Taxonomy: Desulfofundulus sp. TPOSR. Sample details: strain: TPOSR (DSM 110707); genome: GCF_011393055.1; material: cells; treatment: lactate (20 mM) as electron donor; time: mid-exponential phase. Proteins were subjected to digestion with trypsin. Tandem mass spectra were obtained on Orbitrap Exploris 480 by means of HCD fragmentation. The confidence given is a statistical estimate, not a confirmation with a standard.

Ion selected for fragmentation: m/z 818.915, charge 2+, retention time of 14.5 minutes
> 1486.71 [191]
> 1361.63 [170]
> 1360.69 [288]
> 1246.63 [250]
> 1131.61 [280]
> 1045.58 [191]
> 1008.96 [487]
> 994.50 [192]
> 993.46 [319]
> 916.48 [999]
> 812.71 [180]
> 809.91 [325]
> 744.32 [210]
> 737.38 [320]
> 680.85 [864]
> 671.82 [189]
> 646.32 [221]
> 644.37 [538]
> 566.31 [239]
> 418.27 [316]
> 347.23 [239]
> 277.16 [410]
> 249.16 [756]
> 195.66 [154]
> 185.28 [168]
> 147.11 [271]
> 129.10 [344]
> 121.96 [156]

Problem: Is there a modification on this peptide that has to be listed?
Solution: Nope.

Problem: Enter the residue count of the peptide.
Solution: Number of residues: 15.

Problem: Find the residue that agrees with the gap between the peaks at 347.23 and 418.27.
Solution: Delta = 71.04; match: alanine (A) (residue mass 71.04).

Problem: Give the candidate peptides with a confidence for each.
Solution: {"YINDSKGTNPEASIK": "99%"}

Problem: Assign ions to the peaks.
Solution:
y1-H2O 129.10
y1 147.11
a2 249.16
b2 277.16
y3 347.23
y4 418.27
y11++ 566.31
y6 644.37
y13++ 680.85
y14++ 737.38
precursor-H2O++ 809.91
y9 916.48
b9 993.46
y11 1131.61
y12 1246.63
y13 1360.69